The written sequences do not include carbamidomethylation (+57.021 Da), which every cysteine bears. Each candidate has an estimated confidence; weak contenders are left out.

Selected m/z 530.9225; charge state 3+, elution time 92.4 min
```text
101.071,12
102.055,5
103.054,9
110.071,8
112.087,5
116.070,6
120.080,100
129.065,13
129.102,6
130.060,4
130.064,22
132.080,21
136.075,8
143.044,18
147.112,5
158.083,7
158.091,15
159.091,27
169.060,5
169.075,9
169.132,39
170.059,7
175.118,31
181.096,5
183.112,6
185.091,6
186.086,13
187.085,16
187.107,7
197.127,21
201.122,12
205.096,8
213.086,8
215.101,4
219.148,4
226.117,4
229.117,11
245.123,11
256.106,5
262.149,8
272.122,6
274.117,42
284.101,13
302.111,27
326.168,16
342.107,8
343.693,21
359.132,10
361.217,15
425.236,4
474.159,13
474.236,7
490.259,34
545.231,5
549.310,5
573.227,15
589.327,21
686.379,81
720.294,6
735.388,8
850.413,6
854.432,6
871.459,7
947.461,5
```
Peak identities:
101.071 → Imm-Q
102.055 → Imm-E
112.087 → Imm-R-NH3
120.080 → Imm-F
158.091 → y1-NH3
159.091 → Imm-W
169.132 → int. PV-CO
175.118 → y1
186.086 → int. GQ
187.107 → int. VS
197.127 → int. PV
201.122 → int. VE-CO
205.096 → int. FG
215.101 → int. DV
226.117 → int. QP
229.117 → int. VE
245.123 → y2-NH3
262.149 → y2
272.122 → int. GDV
274.117 → a2
284.101 → b2-H2O
302.111 → b2
326.168 → int. PVE
343.693 → y6(2+)
359.132 → b3
361.217 → y3
425.236 → int. PVEV
474.159 → b4
490.259 → y4
545.231 → a5
573.227 → b5
589.327 → y5
686.379 → y6
720.294 → b6
854.432 → y8-NH3
871.459 → y8
Putative peptide: DWGDVFGQPVEVSR, probability 0.99
Modifications: none; Monoisotopic mass: 1589.7474 Da; Precursor mass error: -1.1 ppm; Bonds covered: 11 of 13; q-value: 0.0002; From protein: Cytosol aminopeptidase domain-containing protein (Bma-lap-2, A0A4E9FSX9); Organism: Brugia malayi; Order not shown by the fragments: D1-W2, G7-Q8

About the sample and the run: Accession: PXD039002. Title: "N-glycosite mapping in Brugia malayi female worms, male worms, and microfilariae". The sample originates from Brugia malayi. Recorded for this sample: material: microfilariae; time: microfilariae; treatment: PNGase F deglycosylation in 18O water; extract: total tryptic peptides (no enrichment). Proteins were subjected to digestion with trypsin. Spectra from Q Exactive, fragmentation method HCD.